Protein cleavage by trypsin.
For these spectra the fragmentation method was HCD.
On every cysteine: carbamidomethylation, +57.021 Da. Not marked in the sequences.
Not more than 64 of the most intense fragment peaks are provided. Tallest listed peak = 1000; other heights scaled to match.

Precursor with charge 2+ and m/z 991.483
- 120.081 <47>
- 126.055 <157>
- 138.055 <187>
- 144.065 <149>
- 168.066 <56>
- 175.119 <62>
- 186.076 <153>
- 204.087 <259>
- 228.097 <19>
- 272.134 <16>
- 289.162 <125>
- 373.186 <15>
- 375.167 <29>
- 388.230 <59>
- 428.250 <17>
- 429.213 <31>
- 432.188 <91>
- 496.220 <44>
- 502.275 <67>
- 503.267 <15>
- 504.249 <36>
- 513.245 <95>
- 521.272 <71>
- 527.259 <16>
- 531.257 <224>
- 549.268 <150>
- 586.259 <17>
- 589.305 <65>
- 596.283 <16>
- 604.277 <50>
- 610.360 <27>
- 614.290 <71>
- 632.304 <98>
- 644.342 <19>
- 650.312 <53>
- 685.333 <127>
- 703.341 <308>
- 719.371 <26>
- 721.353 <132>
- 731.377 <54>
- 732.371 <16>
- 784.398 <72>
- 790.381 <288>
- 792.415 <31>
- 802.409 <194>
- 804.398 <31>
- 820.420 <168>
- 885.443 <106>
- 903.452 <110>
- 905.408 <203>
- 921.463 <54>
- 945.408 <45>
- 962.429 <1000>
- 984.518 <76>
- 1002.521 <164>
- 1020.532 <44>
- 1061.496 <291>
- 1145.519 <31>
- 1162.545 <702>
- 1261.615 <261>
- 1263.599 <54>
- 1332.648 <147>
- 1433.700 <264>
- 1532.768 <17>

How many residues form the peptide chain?
The peptide is 20 residues long.

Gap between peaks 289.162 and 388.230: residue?
A residue mass of 99.068, that of valine (V), matches the observed gap of 99.068.

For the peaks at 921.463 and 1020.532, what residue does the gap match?
Measured gap 99.069 versus residue mass 99.068: a match to valine (V).

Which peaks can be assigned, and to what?
175.119: y1
289.162: y2
388.230: y3
502.275: y4
589.305: y5
703.341: y6
790.381: y7
905.408: y8
962.429: y9
1061.496: y10
531.257: y10 2+
1162.545: y11
1261.615: y12
1332.648: y13
1433.700: y14
1532.768: y15
549.268: b6
650.312: b7
721.353: b8
820.420: b9
921.463: b10
1020.532: b11
272.134: y2-NH3
685.333: y6-H2O
945.408: y9-NH3
1145.519: y11-NH3
228.097: b3-H2O
375.167: b4-H2O
432.188: b5-H2O
632.304: b7-H2O
802.409: b9-H2O
903.452: b10-H2O
1002.521: b11-H2O
521.272: a6
120.081: imm. F

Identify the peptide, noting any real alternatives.
TGSFGVTAVTVGDSNSNVNR
Posterior probability: 0.99

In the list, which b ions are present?
b6, b7, b8, b9, b10 and b11.

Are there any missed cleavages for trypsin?
Count: 0.